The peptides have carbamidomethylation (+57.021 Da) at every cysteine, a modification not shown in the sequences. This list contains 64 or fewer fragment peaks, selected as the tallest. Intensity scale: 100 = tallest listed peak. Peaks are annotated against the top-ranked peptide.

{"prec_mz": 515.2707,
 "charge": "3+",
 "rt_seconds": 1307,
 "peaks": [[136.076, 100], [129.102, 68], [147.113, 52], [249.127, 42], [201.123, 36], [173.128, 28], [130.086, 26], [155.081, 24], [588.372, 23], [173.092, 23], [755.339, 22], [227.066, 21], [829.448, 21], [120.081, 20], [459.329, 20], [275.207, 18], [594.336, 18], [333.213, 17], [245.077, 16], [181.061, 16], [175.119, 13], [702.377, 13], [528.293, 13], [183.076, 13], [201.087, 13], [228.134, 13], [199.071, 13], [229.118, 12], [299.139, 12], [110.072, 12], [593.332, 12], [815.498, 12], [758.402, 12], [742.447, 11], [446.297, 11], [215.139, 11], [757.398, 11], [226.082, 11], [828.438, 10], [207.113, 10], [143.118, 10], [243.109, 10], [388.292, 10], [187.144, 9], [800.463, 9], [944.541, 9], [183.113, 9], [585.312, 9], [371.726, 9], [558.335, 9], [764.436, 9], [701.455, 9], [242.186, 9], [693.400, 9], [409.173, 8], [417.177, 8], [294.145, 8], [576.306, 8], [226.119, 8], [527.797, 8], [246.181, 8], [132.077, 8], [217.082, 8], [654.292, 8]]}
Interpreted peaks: nothing assigned
Best match: unidentified

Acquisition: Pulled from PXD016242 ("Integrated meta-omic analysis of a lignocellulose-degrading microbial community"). Experimental condition: organism: SEM1b microbial consortium (Ruminiclostridium thermocellum, Coprothermobacter proteolyticus, Methanothermobacter thermautotrophicus and others); material: cells from culture; medium: spruce cellulose medium; time: 23 h. Digestion was done with trypsin. The instrument in this experiment was Q Exactive; ions were fragmented by HCD.